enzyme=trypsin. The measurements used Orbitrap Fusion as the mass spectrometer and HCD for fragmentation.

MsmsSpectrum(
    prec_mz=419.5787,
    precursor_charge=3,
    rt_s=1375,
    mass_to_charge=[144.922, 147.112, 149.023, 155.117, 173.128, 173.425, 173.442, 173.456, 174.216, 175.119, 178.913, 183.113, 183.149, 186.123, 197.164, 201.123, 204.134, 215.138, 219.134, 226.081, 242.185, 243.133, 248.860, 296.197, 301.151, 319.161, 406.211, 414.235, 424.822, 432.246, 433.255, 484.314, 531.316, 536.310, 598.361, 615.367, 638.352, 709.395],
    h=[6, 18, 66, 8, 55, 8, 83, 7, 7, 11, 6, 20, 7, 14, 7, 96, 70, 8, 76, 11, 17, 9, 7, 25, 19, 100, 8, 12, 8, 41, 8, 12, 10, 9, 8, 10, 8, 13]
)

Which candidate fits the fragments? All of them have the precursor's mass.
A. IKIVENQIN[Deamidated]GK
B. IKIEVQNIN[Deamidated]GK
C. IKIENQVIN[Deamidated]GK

Selected: C, IKIENQVIN[Deamidated]GK. Per candidate, the matched b and y ions number 5 for A, 6 for B and 8 for C.

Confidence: very strong, 99%
Fragment annotation:
- 147.112: y_1
- 186.123: y_2-H2O
- 204.134: y_2
- 242.185: b_2
- 301.151: y_3-H2O
- 319.161: y_3
- 414.235: y_4-H2O
- 432.246: y_4
- 484.314: b_4
- 531.316: y_5
- 598.361: b_5
- 709.395: b_6-NH3